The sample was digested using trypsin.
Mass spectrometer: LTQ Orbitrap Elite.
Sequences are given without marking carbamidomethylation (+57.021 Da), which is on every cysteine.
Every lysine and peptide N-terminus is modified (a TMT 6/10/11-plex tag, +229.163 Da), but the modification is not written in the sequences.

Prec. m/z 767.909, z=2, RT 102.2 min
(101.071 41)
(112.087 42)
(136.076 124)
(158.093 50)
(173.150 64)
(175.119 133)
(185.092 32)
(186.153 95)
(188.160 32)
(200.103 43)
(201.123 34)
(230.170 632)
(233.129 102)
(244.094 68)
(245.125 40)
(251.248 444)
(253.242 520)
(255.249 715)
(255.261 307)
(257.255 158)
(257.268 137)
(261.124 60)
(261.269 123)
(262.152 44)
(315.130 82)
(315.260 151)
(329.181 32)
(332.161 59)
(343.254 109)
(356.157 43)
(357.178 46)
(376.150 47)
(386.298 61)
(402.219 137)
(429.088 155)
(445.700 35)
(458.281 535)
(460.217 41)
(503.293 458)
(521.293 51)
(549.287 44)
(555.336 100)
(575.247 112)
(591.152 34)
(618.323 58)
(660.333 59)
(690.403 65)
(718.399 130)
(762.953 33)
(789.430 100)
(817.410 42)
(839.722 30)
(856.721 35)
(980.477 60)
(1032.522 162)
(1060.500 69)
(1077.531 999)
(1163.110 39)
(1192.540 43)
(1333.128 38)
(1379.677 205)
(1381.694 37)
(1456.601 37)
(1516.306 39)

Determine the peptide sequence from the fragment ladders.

The 2+ precursor ion, m/z 767.909, has neutral mass 1533.803 Da.

y ladder as read from the C-terminus, with water plus a proton (19.018) as the base:
y1 175.119: +156.101 = R
y2 262.152: +87.033 = S
y4 503.293: +241.141 = tentatively L/I + Q, order unknown
y5 618.323: +115.030 = D
y7 817.410: +199.087 = tentatively A + Q, order unknown
y8 980.477: +163.067 = Y
y9 1077.531: +97.054 = P
Step from the final y ion to the whole peptide (MH+): 457.28 = tentatively D + L/I, or E + V, after taking off the terminal +229.16, order unknown

b series from the N-terminal end, starting value H+ (1.007):
b1 343.254: +342.247 = L/I with the terminal +229.16
b2 458.281: +115.027 = D
b3 555.336: +97.055 = P
b4 718.399: +163.063 = Y
b5 789.430: +71.031 = A
b7 1032.522: +243.092 = tentatively D + Q, or E + N, or G + W, order unknown

From b 789.430, y 618.323 and the neutral mass: 128.07 = Q

So far the sequence reads LDPYAQD[241.141]SR, with masses in place of the unread parts. L stands for leucine or isoleucine, which have the same mass.

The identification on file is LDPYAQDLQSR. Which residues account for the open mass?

241.141 Da is LQ, whose residues add up to 241.143.
Whole peptide: calculated 1533.799 Da, measured 1533.803.

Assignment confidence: 99%
Identified fragments:
101.071  imm Q
112.087  imm R-NH3
136.076  imm Y
158.093  y1-NH3+
175.119  y1+
230.170  tag ion
245.125  y2-NH3+
262.152  y2+
315.130  int. AQD
315.260  a1+
329.181  int. LQS
332.161  int. PYA
343.254  b1+
357.178  int. QDL
376.150  int. DPY
458.281  b2+
460.217  int. PYAQ
503.293  y4+
555.336  b3+
575.247  int. PYAQD
618.323  y5+
690.403  a4+
718.399  b4+
789.430  b5+
817.410  y7+
980.477  y8+
1032.522  b7+
1060.500  y9-NH3+
1077.531  y9+